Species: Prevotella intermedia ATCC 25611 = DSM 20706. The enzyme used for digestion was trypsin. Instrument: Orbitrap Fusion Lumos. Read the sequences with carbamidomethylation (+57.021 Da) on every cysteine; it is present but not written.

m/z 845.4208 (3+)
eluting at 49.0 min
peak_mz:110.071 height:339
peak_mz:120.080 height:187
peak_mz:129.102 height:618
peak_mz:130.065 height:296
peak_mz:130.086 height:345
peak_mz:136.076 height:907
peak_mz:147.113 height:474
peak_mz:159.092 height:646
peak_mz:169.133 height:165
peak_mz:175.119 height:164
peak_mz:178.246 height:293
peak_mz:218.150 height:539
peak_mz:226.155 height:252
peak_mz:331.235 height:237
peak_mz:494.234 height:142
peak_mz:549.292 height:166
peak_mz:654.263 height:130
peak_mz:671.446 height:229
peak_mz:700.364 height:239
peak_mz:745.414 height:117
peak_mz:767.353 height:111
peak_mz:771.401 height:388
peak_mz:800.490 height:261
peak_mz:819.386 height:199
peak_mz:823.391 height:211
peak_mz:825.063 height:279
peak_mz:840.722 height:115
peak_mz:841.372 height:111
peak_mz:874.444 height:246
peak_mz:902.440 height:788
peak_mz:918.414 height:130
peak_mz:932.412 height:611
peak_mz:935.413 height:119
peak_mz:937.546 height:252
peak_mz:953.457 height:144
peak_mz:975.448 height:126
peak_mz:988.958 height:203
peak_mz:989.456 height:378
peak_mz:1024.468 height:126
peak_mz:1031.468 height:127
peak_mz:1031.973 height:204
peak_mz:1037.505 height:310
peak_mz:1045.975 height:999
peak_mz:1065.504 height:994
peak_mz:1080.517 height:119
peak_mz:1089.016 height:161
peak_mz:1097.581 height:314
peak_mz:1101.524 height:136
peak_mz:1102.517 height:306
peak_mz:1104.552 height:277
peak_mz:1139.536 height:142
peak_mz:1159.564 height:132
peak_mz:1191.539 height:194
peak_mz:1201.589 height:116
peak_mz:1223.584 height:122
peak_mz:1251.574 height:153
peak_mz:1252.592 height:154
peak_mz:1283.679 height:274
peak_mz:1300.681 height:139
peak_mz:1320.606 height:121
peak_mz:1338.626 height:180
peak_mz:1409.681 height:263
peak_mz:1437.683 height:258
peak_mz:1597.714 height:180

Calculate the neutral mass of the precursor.
Neutral mass = 3 × (m/z − 1.00728) = 2533.241 Da.

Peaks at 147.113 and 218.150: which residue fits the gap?
The gap is 71.037, which matches alanine (A), residue mass 71.037.

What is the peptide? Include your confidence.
{"TRAEIEAMYWSVCHEINILAK": "very high"}

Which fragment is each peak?
y1 = 147.113 | y2 = 218.150 | y3 = 331.235 | y6 = 671.446 | y7 = 800.490 | y8 = 937.546 | y9 = 1097.581 | y9 2+ = 549.292 | y11 = 1283.679 | b6 = 700.364 | b7 = 771.401 | b8 = 902.440 | b9 = 1065.504 | b10 = 1251.574 | b11 = 1338.626 | b12 = 1437.683 | b13 = 1597.714 | b15 2+ = 932.412 | b16 2+ = 988.958 | b17 2+ = 1045.975 | b18 2+ = 1102.517 | y1-H2O = 129.102 | y1-NH3 = 130.086 | b11-H2O = 1320.606 | a8 = 874.444 | a9 = 1037.505 | a10 = 1223.584 | a12 = 1409.681 | int(HEIN) = 494.234 | imm(H) = 110.071 | imm(Y) = 136.076 | imm(W) = 159.092 | b16 2+ isotope = 989.456

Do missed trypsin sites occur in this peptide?
Missed after R2; count 1.

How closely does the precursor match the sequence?
Referenced to the computed m/z of 845.4225, the error is -2.0 ppm.

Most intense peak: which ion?
The peak at m/z 1045.975 is b17 2+: the first 17 residues (TRAEIEAMYWSVCHEIN), charge 2+.